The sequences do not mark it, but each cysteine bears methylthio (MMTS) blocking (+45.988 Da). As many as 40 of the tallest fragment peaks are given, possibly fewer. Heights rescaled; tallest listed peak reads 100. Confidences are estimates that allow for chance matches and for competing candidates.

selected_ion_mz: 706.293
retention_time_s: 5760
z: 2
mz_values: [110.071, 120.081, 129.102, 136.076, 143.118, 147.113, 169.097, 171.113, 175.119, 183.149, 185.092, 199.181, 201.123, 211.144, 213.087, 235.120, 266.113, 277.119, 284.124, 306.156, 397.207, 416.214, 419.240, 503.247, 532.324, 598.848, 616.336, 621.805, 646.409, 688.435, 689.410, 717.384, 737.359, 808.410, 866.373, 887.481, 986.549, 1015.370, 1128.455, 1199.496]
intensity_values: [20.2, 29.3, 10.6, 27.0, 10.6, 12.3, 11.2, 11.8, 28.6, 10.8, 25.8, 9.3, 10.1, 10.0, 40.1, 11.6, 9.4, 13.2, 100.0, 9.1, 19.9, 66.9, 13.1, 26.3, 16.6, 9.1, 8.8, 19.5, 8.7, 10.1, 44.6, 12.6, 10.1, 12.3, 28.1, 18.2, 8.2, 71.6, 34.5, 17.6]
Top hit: DPALCCTLSPGDK - secure, 99%
Mods: only the fixed ones; Elemental formula: C56H94N14O20S4; Monoisotopic mass: 1410.5652 Da; Order not shown by the fragments: D1-P2, P10-D12
Ions assigned: 284.12 (b3) | 1015.37 (y9) | 416.21 (y4) | 213.09 (b2) | 1128.46 (y10) | 866.37 (y8) | 503.25 (y5) | 185.09 (a2) | 397.21 (b4) | 1199.50 (y11) | 717.38 (y7) | 147.11 (y1) | 169.10 (int(PA)) | 129.10 (y1-H2O) | 201.12 (int(LS)) | 266.11 (b3-H2O) | 616.34 (y6)

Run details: Organism(s): Rattus norvegicus. The sample: strain: BXH6 recombinant inbred; material: liver; genotype: wild type. The digesting enzyme was trypsin. Fragmentation was carried out by HCD, with Orbitrap Exploris 480 as the instrument.